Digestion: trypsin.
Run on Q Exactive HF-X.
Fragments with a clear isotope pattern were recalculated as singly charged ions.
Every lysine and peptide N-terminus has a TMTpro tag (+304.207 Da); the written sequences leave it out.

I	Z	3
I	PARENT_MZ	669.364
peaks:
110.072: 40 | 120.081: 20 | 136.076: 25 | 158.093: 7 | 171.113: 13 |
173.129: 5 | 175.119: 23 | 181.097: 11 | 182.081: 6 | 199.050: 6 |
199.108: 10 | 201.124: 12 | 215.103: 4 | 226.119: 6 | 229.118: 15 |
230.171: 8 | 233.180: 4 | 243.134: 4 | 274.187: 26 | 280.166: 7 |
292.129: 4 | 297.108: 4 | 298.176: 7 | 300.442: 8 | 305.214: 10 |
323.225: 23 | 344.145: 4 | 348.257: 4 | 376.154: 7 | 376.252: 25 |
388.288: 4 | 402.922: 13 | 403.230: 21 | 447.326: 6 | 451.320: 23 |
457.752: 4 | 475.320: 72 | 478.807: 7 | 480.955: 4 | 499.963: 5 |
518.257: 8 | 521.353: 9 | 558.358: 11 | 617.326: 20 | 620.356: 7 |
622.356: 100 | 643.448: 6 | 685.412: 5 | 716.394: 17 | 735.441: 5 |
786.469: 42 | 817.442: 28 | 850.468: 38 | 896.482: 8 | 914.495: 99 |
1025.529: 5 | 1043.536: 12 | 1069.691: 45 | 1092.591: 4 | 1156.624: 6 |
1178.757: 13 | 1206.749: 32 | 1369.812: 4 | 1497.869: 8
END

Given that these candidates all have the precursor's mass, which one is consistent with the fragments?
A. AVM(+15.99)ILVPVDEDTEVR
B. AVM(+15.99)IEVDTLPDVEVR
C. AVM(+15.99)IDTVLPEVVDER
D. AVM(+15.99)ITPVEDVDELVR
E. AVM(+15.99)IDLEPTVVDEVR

Answer: E, AVM(+15.99)IDLEPTVVDEVR. For the b and y ions, the match counts are 7 for A, 9 for B, 9 for C, 6 for D and 17 for E.

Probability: 0.99
Peak labels:
175.119,y1
274.187,y2
403.230,y3
518.257,y4
617.326,y5
716.394,y6
817.442,y7
914.495,y8
457.752,y8^2
1043.536,y9
1156.624,y10
376.252,b1
475.320,b2
622.356,b3
735.441,b4
850.468,b5
1092.591,b7
158.093,y1-NH3
896.482,y8-H2O
1025.529,y9-H2O
558.358,b3-CH4SO
786.469,b5-CH4SO
348.257,a1
447.326,a2
171.113,PT-CO internal
173.129,TV-CO internal
181.097,PT-H2O internal
199.108,PT internal
201.124,TV internal
215.103,VD internal
229.118,ID internal
243.134,LE internal
280.166,PTV-H2O internal
298.176,PTV internal
344.145,VDE internal
376.154,M(+15.99)ID internal
305.214,tag ion